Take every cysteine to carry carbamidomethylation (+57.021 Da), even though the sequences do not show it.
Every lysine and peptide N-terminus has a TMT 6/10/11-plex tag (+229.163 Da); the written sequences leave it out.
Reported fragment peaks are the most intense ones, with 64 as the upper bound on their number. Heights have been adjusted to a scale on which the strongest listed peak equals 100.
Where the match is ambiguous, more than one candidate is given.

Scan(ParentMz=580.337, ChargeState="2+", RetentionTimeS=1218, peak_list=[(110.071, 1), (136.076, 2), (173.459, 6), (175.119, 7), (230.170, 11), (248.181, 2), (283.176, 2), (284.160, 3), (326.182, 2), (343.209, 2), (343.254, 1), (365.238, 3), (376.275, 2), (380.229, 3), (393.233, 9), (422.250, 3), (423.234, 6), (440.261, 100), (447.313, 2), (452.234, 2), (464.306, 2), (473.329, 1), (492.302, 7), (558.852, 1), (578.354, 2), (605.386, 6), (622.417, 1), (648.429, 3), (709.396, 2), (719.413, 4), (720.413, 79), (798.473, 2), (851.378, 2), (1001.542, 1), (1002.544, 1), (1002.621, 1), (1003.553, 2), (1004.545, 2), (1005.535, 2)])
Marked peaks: imm(Y) (136.076); y1 (175.119); tag ion (230.170); y3-NH3 (326.182); y3 (343.209); a1 (365.238); b1 (393.233); y4-H2O (422.250); y4-NH3 (423.234); y4 (440.261); a2 (464.306); b2 (492.302); b3 (605.386); b4 (720.413)
Assignment: YVLDPPAR, 99%
Mods: only the fixed ones
Monoisotopic mass: 1158.6600 Da
Bonds covered: 6 of 7
Protein match: Valine--tRNA ligase (VARS1, P26640)
Measured neutral mass: 1158.659 Da
Residues the ladder does not order: P6-A7

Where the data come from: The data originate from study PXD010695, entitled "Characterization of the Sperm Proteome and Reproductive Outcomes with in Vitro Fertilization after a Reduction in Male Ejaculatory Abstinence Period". The specimen is from Homo sapiens. Recorded for this sample: material: sperm from semen; clinical group: normal. Protease for the digest: trypsin. Precursors were fragmented using HCD; instrument: Orbitrap Fusion.